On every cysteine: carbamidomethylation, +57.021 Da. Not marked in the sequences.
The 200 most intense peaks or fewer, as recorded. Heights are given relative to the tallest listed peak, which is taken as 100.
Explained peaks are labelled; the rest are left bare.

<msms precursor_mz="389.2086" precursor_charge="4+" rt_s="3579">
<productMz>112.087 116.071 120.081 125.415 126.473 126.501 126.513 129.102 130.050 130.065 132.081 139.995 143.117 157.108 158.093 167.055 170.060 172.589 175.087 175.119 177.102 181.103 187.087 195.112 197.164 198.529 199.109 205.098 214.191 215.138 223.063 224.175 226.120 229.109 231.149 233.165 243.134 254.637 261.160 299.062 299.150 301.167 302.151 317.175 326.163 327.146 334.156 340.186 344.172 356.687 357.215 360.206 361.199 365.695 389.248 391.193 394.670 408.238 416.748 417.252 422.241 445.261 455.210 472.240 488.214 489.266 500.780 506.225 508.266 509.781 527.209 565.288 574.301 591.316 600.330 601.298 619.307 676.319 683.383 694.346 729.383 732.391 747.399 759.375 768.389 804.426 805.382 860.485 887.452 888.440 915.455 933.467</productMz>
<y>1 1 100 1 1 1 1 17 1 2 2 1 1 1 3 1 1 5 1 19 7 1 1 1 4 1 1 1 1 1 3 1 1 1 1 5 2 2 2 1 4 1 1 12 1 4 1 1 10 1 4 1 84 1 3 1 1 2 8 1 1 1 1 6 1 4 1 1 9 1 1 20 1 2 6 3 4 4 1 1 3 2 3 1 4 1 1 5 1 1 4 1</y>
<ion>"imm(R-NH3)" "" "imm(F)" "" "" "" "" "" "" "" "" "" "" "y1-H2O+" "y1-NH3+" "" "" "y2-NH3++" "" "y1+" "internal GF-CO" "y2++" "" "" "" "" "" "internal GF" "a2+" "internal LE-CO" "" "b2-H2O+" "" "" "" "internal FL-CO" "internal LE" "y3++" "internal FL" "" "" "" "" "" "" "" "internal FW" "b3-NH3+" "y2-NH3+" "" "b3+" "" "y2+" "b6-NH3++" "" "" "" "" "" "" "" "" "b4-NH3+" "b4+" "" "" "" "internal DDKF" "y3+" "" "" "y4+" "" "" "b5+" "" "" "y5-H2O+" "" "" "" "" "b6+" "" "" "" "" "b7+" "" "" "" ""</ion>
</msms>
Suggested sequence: KIDDKFLEGFWR [99%]
Molecular formula: C74H108N18O19
Precursor mass error: +1.0 ppm
Explained intensity: 72%
Bonds covered: 9 of 11
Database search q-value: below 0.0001
Protein match: Phosphoketolase (SMACR_06396, A0A8S8ZI62)
Organism: Sordaria macrospora
Stretches of unproven order: K1-D3

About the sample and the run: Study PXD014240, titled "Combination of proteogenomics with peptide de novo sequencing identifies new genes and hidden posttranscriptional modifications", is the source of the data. Sampled organism(s): Sordaria macrospora. Recorded for this sample: strain: R19027 (wild type); genotype: wild type; genome: PRJNA391581; material: mycelium; time: 7 days; medium: BMM liquid medium; method: trypsin digestion, pH 8. Proteins were proteolysed with trypsin.